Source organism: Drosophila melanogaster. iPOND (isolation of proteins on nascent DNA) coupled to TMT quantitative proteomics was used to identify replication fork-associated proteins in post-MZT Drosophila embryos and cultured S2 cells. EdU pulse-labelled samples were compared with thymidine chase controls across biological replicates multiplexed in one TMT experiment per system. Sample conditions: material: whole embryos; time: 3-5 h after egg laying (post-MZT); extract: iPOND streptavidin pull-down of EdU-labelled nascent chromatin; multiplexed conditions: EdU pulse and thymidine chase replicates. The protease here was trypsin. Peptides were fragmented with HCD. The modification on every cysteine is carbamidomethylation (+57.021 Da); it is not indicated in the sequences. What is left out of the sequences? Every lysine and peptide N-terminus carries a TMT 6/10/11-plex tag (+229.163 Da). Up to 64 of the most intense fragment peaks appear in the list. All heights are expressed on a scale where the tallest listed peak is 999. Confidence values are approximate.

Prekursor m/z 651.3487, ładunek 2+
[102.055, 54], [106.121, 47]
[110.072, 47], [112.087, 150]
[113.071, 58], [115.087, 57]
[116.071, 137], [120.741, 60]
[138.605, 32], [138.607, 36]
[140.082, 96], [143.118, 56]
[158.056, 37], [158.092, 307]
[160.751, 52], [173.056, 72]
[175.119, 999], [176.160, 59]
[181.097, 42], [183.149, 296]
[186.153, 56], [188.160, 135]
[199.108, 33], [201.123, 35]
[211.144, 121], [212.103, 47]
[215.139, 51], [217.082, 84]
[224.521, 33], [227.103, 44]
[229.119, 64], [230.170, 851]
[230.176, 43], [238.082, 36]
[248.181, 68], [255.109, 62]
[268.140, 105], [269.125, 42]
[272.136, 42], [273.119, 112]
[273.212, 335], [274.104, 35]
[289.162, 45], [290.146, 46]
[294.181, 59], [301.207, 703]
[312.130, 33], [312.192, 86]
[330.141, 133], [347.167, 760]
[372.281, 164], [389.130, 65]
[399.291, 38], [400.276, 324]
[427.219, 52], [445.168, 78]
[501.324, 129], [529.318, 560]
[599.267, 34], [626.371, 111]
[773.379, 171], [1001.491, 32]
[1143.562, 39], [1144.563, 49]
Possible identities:
#1 AVEPITDGDR, probability 99%
Mods: only the fixed ones | Chemical formula: C52[13C]4H93N14[15N]O20 | Precursor error: +0.2 ppm | Matched intensity: 81% | Bonds covered: 7 of 9 | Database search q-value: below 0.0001 | Source protein: Relative of woc, isoform C (row, A0A0B4KER0) | Protein positions: 433-442 | Species: Drosophila melanogaster | Neutral mass: 1300.683 Da | Residues whose order the peaks leave open: I5-D7
Peaks accounted for: {"imm E": 102.06, "imm R-NH3": 112.09, "y1-NH3": 158.09, "DG internal": 173.06, "y1": 175.12, "PI-CO internal": 183.15, "EP-CO internal": 199.11, "VE-CO internal": 201.12, "PI internal": 211.14, "IT internal": 215.14, "TD internal": 217.08, "EP internal": 227.10, "VE internal": 229.12, "cleaved tag": 230.17, "y2-H2O": 272.14, "y2-NH3": 273.12, "a1": 273.21, "TDG internal": 274.10, "y2": 290.15, "PIT-H2O internal": 294.18, "b1": 301.21, "PIT internal": 312.19, "y3-NH3": 330.14, "y3": 347.17, "a2": 372.28, "TDGD internal": 389.13, "b2": 400.28, "PITD internal": 427.22, "y4-NH3": 445.17, "a3": 501.32, "b3": 529.32, "PITDGD internal": 599.27, "b4": 626.37, "y7": 773.38, "y9": 1001.49}